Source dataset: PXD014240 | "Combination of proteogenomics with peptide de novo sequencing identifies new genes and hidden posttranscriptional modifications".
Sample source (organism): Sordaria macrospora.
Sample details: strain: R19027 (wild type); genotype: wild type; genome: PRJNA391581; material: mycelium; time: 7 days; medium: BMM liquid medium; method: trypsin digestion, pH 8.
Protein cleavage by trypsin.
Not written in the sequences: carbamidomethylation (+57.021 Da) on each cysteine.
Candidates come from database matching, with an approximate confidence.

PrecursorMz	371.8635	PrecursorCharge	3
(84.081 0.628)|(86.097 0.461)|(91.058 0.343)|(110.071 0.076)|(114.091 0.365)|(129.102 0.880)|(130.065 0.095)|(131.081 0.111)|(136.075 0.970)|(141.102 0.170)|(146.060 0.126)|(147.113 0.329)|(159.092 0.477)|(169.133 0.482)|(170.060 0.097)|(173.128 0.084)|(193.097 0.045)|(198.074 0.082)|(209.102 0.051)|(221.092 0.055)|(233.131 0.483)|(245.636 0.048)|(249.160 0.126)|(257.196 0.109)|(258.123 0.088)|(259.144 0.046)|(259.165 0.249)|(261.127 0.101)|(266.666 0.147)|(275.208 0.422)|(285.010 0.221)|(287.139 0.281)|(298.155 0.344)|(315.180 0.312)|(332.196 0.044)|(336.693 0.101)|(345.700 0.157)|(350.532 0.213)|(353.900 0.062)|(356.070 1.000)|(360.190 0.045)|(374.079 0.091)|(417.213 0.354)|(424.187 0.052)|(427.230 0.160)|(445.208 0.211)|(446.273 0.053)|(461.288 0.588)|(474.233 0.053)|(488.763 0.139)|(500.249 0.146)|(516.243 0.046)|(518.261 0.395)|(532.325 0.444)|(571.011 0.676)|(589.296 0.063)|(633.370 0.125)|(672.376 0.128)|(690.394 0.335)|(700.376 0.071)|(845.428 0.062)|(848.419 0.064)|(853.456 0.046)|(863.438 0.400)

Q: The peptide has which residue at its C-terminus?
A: Lysine [K].

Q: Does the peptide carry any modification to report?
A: Yes, modified as follows: oxidation on M1.

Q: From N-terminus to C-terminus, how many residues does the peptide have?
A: Number of residues: 9.

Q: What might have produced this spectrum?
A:
1) M(ox)IYGTAWKK [near certain]

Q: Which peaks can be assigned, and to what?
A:
147.11  y1
275.21  y2
461.29  y3
532.33  y4
266.67  y4 2+
633.37  y5
690.39  y6
345.70  y6 2+
853.46  y7
427.23  y7 2+
261.13  b2
424.19  b3
129.10  y1-H2O
257.20  y2-H2O
672.38  y6-H2O
336.69  y6-H2O 2+
360.19  b3-CH4SO
417.21  b4-CH4SO
518.26  b5-CH4SO
589.30  b6-CH4SO
233.13  a2
350.53  p-CH4SO 3+
84.08  imm(K-NH3)
86.10  imm(L/I)
136.08  imm(Y)
159.09  imm(W)